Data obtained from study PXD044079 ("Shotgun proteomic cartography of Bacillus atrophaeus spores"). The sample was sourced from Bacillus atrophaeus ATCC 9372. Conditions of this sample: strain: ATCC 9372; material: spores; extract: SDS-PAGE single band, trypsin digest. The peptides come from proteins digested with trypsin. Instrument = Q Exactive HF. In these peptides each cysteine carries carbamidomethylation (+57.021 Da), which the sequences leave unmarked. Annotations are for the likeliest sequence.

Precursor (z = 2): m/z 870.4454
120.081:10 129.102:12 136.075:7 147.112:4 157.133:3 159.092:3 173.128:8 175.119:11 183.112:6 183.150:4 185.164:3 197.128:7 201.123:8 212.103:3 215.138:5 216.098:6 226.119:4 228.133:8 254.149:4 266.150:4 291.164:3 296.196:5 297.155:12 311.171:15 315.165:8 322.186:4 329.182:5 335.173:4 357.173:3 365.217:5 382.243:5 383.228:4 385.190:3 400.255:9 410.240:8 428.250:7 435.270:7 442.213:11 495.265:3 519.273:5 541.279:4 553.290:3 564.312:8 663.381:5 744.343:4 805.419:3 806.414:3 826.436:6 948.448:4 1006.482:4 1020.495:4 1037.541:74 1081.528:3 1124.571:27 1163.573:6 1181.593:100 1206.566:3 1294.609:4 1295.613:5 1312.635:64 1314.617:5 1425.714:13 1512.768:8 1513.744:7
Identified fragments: 120.081 imm F; 136.075 imm Y; 173.128 int. SL-28; 175.119 y1; 183.112 int. SL-18; 201.123 int. SL; 212.103 int. PN; 228.133 b3; 297.155 b4-18; 315.165 b4; 322.186 y2; 400.255 a5; 410.240 b5-18; 428.250 b5; 435.270 y3; 519.273 y8^2+; 541.279 b6-18; 564.312 y4; 663.381 y5; 806.414 y14^2+; 826.436 y6; 1037.541 y8; 1124.571 y9; 1163.573 y10-18; 1181.593 y10; 1294.609 y11-18; 1295.613 y11-17; 1312.635 y11; 1425.714 y12
ID: AGVSLMGSPNYVELFR
Estimated confidence: almost certain, 99%
Calculated mass: 1738.8712 Da | Mass error: +2.9 ppm | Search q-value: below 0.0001 | Source protein: Hydrolase (BATR1942_03200, A0ABM5LUK3) | Location: 134-149 | Protein's organism: Bacillus atrophaeus | Precursor neutral mass: 1738.876 Da | Order not fixed by the main ion series: A1-G2, P9-N10